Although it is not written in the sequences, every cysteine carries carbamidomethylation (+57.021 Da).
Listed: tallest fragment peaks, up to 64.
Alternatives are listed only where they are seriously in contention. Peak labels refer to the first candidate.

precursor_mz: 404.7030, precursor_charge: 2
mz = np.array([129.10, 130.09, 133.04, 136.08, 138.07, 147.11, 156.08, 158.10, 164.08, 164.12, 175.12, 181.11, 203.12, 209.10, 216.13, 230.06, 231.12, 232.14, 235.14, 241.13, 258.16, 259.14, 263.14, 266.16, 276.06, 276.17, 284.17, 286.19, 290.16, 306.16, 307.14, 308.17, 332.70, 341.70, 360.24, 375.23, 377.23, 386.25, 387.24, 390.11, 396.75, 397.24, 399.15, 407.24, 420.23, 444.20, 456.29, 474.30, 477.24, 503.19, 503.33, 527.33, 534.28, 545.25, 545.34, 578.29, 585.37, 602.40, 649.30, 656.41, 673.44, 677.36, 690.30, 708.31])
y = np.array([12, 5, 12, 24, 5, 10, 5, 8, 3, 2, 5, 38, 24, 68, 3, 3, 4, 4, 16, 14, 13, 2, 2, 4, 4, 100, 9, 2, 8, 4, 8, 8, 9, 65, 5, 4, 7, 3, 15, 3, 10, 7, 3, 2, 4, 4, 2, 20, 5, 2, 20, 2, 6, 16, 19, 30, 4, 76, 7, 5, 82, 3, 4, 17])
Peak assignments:
- y6, 578.29
- a2, 203.12
- b6-H2O, 545.25
- y5, 477.24
- y1, 175.12
- b2, 231.12
- y4, 420.23
- y7, 677.36
Putative peptide: MVTGSSAR
Probability correct: 90%
Molecular formula: C31H57N11O12S | Monoisotopic mass: 807.3909 Da | Intensity explained: 10% | Bonds covered: 5 of 7 | Observed mass: 807.391 Da

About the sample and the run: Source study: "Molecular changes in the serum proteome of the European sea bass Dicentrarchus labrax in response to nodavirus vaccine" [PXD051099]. The sample material stems from Dicentrarchus labrax. Proteins were digested with trypsin. MS used: Orbitrap Exploris 480.